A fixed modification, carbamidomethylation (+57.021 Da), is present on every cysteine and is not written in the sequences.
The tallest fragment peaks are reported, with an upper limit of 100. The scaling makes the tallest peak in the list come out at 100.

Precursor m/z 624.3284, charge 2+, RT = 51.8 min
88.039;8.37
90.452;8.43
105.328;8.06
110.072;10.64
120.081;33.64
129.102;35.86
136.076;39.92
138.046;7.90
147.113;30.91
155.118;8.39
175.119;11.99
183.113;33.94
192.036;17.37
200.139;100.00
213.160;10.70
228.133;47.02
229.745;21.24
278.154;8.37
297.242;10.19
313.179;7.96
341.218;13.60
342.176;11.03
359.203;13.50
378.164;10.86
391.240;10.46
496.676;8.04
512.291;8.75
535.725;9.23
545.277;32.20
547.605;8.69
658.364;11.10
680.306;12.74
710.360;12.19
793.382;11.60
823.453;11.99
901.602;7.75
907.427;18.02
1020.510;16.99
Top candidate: NLLNLCELMK
Probability: 0.99
Chemical formula: C53H94N14O16S2; Monoisotopic mass: 1246.6414 Da; Precursor mass error: +0.7 ppm; Matched intensity: 46%; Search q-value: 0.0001; Species: Toxoplasma gondii
Peak labels:
129.10  y1-H2O
147.11  y1
200.14  a2
228.13  b2
278.15  y2
341.22  b3
391.24  y3
680.31  y5
710.36  b6-H2O
793.38  y6
907.43  y7
1020.51  y8

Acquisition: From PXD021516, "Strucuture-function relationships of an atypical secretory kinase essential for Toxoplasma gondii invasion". This sample is of Toxoplasma gondii GT1 origin. Toxoplasma gondii tachyzoites with the rhoptry kinase RON13 knocked down were compared with parental parasites. RON4 was immunoprecipitated and analysed by mass spectrometry to study the RON complex. The study aims to show how RON13 affects phosphorylation and invasion. Enzyme used for proteolysis: trypsin. Spectra from Q Exactive Plus.